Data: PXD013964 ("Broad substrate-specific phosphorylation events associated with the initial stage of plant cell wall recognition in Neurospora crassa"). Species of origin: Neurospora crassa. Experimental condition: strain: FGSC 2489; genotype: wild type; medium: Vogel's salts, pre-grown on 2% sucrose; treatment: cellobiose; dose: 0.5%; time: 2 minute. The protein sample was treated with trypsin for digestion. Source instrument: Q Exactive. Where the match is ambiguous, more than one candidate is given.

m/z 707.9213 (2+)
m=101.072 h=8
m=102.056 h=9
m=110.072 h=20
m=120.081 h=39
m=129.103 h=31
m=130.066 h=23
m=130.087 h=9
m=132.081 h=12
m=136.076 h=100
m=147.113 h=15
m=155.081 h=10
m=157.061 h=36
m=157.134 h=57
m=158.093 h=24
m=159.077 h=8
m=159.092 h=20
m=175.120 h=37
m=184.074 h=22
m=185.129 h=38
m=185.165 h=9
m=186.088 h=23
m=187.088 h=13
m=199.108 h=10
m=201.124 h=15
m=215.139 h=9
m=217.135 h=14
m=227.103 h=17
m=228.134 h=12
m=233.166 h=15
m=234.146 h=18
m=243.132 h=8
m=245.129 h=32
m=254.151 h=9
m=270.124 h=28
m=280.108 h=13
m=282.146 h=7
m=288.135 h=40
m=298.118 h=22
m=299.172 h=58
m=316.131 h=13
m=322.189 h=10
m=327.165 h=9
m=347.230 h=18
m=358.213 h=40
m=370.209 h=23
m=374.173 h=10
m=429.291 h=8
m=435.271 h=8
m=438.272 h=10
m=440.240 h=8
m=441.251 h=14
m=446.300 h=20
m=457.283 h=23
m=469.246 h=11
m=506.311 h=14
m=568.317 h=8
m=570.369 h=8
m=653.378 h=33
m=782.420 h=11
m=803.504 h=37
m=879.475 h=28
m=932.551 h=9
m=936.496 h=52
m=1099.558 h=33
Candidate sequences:
1. ALNALEPFIVLSK (confident)
Formula: C67H111N15O18
Calculated mass: 1413.8232 Da
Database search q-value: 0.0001
Protein: COP9 signalosome complex subunit 7a (csn-7a, Q7SGS1)
Protein positions: 6-18
Taxon: Neurospora crassa
Order not shown by the fragments: A1-L2, P7-I9
Assigned peaks: 147.113 (y_1) | 234.146 (y_2) | 347.230 (y_3) | 446.300 (y_4) | 803.504 (y_7) | 932.551 (y_8) | 185.129 (b_2) | 299.172 (b_3) | 370.209 (b_4) | 129.103 (y_1-H2O) | 130.087 (y_1-NH3) | 282.146 (b_3-NH3) | 157.134 (a_2) | 358.213 (internal PFI) | 374.173 (internal EPF) | 457.283 (internal PFIV) | 570.369 (internal PFIVL) | 102.056 (Imm-E) | 120.081 (Imm-F)